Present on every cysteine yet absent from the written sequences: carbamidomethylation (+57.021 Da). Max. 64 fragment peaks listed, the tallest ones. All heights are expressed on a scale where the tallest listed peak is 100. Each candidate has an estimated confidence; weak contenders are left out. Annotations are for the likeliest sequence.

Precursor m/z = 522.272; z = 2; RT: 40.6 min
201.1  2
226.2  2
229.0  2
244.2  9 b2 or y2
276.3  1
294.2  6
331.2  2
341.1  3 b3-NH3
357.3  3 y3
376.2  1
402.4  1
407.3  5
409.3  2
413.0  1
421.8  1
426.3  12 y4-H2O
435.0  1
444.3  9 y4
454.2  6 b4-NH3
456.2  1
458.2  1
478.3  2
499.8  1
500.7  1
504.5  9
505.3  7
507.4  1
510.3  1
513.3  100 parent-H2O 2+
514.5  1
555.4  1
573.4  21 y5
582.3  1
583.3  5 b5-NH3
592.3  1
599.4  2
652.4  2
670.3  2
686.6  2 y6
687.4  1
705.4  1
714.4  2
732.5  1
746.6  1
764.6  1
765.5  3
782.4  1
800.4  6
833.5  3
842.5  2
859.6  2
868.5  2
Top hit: QDNIESLPK
Estimated confidence: almost certain, 99%
Elemental formula: C44H74N12O17; Theoretical neutral mass: 1042.5295 Da; Bond coverage: 4 of 8; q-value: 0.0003; Protein match: Uncharacterized protein YdjG (ydjG, O34434); Protein's organism: Bacillus subtilis; Observed mass: 1042.529 Da

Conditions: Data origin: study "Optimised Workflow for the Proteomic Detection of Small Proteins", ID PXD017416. organism=Bacillus subtilis subsp. subtilis str. 168. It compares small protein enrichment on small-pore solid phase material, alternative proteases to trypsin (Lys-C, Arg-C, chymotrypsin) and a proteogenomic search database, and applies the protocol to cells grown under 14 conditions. Conditions of this sample: strain: 168 trp+; material: cells; extract: trypsin digest; method: LTQ Orbitrap Elite, CID. Protease used: trypsin. Note that fragmentation was by CID. Fragments were measured at unit resolution, so match them within 0.5 m/z.